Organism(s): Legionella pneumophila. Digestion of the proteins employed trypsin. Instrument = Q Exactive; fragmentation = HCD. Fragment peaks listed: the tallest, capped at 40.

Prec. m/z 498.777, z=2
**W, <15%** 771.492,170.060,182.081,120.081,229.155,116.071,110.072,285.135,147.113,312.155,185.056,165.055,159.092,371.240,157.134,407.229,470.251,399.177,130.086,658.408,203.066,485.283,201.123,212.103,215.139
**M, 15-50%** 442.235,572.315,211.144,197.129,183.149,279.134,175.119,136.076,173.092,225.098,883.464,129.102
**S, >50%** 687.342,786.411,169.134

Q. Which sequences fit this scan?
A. LPVN[Deamidated]SNPVR
Probability: 0.99

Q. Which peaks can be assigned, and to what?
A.
- 687.342: y6
- 786.411: y7
- 169.134: internal PV-CO
- 442.235: y8 2+
- 572.315: y5
- 211.144: b2
- 197.129: internal PV
- 183.149: a2
- 175.119: y1
- 883.464: y8
- 312.155: internal PVN[Deamidated]
- 185.056: internal N[Deamidated]S-H2O
- 371.240: y3
- 407.229: b4-H2O
- 203.066: internal N[Deamidated]S
- 485.283: y4
- 212.103: internal NP

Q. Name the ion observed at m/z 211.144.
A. At m/z 211.144 the ion is b2, which denotes the first 2 residues (LP), charge 1+.

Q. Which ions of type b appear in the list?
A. b2.

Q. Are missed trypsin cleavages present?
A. Missed sites: 0.